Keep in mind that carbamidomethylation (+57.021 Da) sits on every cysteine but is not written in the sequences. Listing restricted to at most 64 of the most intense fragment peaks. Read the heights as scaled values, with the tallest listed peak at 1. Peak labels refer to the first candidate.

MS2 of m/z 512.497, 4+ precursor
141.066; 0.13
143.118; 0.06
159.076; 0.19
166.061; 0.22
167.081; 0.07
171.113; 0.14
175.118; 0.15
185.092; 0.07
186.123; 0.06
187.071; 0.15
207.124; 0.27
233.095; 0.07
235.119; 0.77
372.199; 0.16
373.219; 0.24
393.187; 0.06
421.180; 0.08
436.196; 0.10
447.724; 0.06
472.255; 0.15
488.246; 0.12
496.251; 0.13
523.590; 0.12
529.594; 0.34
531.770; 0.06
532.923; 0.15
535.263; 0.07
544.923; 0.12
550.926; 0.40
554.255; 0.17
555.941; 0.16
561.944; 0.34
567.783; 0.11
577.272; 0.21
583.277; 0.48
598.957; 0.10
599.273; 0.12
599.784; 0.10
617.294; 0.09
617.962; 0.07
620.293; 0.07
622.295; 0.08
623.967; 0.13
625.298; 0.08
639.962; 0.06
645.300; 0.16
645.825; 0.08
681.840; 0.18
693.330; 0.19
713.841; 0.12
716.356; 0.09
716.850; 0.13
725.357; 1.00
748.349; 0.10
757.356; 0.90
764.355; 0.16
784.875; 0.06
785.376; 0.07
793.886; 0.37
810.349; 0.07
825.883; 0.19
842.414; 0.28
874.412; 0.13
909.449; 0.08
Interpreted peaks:
y1: 175.118
y3: 436.196
y10(2+): 599.784
y12(2+): 713.841
y13(2+): 757.356
y14(2+): 825.883
y14(3+): 550.926
y15(2+): 874.412
y15(3+): 583.277
y17(3+): 645.300
b2: 171.113
b12(2+): 645.825
y3-CH4SO: 372.199
y4-CH4SO: 535.263
y5-CH4SO: 622.295
y6-CH4SO: 693.330
y10-CH4SO(2+): 567.783
y12-CH4SO(2+): 681.840
y13-CH4SO(2+): 725.357
y13-H2O(2+): 748.349
y14-CH4SO(2+): 793.886
y15-CH4SO(2+): 842.414
a2: 143.118
internal-GEPH: 421.180
First choice: LGEPHSIDRLGDASYNM[Oxidation]R
Confidence in the match: secure, 99%
Chemical formula: C85H135N27O30S; Monoisotopic mass: 2045.9589 Da; Intensity explained: 49%; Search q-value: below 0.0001; From protein: Soluble lytic murein transglycosylase SdpA (sdpA, A0A0H3C7P1); Protein's organism: Caulobacter vibrioides

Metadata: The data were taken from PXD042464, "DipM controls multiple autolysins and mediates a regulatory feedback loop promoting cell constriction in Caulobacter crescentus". The sample originates from Caulobacter vibrioides. Sample conditions: strain: NA1000 derivative; material: cells; extract: anti-FLAG co-immunoprecipitation after formaldehyde crosslinking. For digestion, trypsin was used. Instrument used: Q Exactive Plus. Fragmentation used: HCD.